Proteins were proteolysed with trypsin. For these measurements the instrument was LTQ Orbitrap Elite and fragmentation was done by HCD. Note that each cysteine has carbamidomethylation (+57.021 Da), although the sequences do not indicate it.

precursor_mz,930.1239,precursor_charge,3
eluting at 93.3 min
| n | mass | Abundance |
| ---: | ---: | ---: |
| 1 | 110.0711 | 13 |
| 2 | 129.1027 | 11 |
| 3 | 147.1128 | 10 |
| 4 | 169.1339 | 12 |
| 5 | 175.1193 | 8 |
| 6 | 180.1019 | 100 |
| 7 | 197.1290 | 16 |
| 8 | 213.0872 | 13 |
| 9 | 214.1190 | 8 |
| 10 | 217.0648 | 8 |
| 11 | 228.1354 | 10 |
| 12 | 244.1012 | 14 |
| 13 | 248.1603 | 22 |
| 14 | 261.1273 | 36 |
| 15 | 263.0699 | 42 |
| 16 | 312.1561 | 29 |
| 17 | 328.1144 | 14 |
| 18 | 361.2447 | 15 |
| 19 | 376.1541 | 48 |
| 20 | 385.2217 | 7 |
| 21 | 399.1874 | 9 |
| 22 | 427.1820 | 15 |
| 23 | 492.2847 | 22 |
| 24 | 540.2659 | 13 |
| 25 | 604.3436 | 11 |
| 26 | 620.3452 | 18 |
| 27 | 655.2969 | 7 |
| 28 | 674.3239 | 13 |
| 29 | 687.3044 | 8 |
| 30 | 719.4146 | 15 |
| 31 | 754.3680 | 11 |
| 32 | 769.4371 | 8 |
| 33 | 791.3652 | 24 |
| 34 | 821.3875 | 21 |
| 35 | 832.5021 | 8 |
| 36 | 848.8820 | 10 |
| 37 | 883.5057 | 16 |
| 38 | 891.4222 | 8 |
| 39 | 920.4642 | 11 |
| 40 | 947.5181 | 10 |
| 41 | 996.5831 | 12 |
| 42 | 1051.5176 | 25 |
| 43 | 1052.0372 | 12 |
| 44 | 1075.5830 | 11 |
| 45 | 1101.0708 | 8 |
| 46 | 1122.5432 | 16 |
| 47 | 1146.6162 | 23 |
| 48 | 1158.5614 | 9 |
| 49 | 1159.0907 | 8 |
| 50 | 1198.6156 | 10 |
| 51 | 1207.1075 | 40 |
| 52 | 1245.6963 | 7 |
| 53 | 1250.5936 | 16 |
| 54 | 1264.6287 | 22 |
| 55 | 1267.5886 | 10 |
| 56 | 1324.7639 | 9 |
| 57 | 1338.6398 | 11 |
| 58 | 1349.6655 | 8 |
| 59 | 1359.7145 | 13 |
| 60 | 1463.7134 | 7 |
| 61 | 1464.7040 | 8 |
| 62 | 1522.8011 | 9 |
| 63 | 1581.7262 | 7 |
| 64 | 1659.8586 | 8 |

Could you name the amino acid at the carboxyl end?
Lysine, written K.

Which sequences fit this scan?
IM[Oxidation]DPDVIDVDHYNVAQDIVQMLTK
How sure: secure, 99%
Runners-up: nothing close

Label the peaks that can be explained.
110.07 = immonium H; 129.10 = y1-H2O; 147.11 = y1; 197.13 = b2-CH4SO; 213.09 = internal DP; 214.12 = internal NV; 228.14 = internal VQ; 248.16 = y2; 261.13 = b2; 263.07 = internal M[Oxidation]D; 312.16 = b3-CH4SO; 328.11 = internal DPD; 361.24 = y3; 376.15 = b3; 427.18 = internal DPDV; 492.28 = y4; 540.27 = internal PDVID; 620.35 = y5; 687.30 = b6; 719.41 = y6; 832.50 = y7; 848.88 = b15-NH3^2; 947.52 = y8; 1051.52 = y18^2; 1075.58 = y9; 1101.07 = y19^2; 1146.62 = y10; 1207.11 = y21^2; 1245.70 = y11; 1264.63 = y22^2; 1359.71 = y12; 1522.80 = y13; 1659.86 = y14

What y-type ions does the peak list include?
y1, y2, y3, y4, y5, y6, y7, y8, y9, y10, y11, y12, y13, y14, y18, y19, y21 and y22.

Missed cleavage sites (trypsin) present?
There are none.

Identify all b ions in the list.
b2, b3 and b6.